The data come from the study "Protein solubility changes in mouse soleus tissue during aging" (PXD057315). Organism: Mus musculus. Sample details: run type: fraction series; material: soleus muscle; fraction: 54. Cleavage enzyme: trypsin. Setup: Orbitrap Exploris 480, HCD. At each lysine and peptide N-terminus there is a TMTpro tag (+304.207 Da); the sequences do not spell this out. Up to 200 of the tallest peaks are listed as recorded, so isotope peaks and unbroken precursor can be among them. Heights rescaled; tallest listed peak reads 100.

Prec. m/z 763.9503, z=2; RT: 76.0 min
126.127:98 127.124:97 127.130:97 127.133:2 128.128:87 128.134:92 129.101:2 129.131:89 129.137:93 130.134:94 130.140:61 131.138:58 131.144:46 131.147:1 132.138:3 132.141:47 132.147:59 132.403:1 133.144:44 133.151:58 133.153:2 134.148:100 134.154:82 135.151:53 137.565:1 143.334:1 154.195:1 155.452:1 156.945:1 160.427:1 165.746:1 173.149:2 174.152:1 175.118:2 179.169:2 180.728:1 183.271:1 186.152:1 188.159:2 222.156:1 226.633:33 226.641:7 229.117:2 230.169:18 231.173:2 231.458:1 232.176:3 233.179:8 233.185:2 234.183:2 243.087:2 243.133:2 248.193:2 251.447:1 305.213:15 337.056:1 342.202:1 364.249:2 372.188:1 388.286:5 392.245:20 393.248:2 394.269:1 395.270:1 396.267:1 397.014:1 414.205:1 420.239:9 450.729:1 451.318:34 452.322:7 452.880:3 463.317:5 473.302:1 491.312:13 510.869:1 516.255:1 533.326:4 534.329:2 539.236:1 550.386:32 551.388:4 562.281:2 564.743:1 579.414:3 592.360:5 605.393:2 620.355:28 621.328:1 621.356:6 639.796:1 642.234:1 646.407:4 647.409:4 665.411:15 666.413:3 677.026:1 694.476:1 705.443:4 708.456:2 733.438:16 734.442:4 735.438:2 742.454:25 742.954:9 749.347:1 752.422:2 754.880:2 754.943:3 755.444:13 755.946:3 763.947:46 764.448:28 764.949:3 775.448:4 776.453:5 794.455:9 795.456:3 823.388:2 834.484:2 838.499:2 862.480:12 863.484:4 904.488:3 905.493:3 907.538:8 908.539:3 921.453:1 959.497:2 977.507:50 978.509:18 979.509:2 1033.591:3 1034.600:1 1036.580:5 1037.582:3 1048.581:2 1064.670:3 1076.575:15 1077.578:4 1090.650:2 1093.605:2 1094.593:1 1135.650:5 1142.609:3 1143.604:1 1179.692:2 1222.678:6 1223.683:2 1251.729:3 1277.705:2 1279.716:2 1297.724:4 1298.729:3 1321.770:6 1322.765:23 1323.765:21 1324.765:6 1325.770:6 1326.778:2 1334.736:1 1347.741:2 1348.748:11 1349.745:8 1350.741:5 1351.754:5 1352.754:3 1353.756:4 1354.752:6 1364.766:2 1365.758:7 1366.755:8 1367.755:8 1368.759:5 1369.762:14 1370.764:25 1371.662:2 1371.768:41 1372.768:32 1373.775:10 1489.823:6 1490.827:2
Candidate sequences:
* SVELEDVK	almost certain, 99%
Chemical formula: C55[13C]14H117N11[15N]4O22; Precursor mass error: +0.8 ppm; Matched intensity: 76%; Bonds covered: 7 of 7; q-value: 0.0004
Matched peaks: reporter at 126.127; reporter at 127.124; reporter at 127.130; reporter at 127.133; reporter at 128.128; reporter at 128.134; reporter at 129.131; reporter at 129.137; reporter at 130.134; reporter at 130.140; reporter at 131.138; reporter at 131.144; reporter at 131.147; reporter at 132.138; reporter at 132.141; reporter at 132.147; reporter at 133.144; reporter at 133.151; reporter at 133.153; reporter at 134.148; reporter at 134.154; reporter at 135.151; internal VE at 229.117; internal EL at 243.133; tag ion at 305.213; internal VEL at 342.202; a(1) at 364.249; b(1) at 392.245; b(1) iso1 at 393.248; y(1) at 451.318; y(1) iso1 at 452.322; a(2) at 463.317; b(2)-H2O at 473.302; b(2) at 491.312; y(2) at 550.386; y(2) iso1 at 551.388; a(3) at 592.360; b(3) at 620.355; b(3) iso1 at 621.356; y(3) at 665.411; y(3) iso1 at 666.413; a(4) at 705.443; b(4) at 733.438; b(4) iso1 at 734.442; precursor-H2O^2 at 754.943; precursor^2 at 763.947; precursor^2 iso1 at 764.448; precursor^2 iso2 at 764.949; y(4) at 794.455; y(4) iso1 at 795.456; a(5) at 834.484; b(5) at 862.480; b(5) iso1 at 863.484; y(5) at 907.538; y(5) iso1 at 908.539; b(6)-H2O at 959.497; b(6) at 977.507; b(6) iso1 at 978.509; b(6) iso2 at 979.509; y(6) at 1036.580; y(6) iso1 at 1037.582; a(7) at 1048.581; b(7) at 1076.575; b(7) iso1 at 1077.578; y(7) at 1135.650